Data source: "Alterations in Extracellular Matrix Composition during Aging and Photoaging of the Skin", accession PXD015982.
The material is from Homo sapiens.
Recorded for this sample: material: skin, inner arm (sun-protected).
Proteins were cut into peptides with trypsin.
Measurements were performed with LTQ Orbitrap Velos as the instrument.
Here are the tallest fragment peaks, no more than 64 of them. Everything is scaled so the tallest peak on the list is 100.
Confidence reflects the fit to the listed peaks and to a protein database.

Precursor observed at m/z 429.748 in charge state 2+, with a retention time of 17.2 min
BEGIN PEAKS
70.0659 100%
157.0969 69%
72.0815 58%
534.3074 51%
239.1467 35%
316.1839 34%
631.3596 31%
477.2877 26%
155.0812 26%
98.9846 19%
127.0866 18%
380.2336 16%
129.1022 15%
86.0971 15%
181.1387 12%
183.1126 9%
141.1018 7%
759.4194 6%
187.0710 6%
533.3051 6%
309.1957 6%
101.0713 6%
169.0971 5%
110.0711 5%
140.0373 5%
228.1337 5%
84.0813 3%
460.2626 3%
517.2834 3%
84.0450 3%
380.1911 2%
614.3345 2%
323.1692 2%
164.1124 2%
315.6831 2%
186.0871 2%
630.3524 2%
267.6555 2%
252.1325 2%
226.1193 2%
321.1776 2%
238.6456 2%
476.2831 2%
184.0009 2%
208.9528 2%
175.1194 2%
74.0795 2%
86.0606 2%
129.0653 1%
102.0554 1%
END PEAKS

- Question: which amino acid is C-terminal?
  Residue: arginine (R).

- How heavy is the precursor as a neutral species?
  By the relation M = (m/z − 1.00728) × 2, M is 857.481 Da.

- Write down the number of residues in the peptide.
  A total of 10 residues.

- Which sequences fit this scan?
  - VGAPGPAGAR[Label:13C(6)], 99%

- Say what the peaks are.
  70.0659 [imm(P)], 157.0969 [b2], 72.0815 [imm(V)], 534.3074 [y6], 239.1467 [y5^2], 316.1839 [y7^2], 631.3596 [y7], 477.2877 [y5], 155.0812 [int. PG], 127.0866 [int. PG-CO], 380.2336 [y4], 129.1022 [a2], 181.1387 [y1], 141.1018 [int. AP-CO], 759.4194 [y9], 309.1957 [y3], 101.0713 [int. GA-CO], 169.0971 [int. AP], 228.1337 [b3], 460.2626 [y5-NH3], 517.2834 [y6-NH3], 380.1911 [int. PGPAG], 614.3345 [y7-NH3], 323.1692 [int. APGP], 164.1124 [y1-NH3], 267.6555 [y6^2], 252.1325 [int. PGP], 226.1193 [int. GAP], 129.0653 [int. GA]

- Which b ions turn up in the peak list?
  b2 and b3.

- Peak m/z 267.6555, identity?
  The ion at m/z 267.6555 is y6^2, corresponding to the last 6 residues (GPAGAR), charge 2+.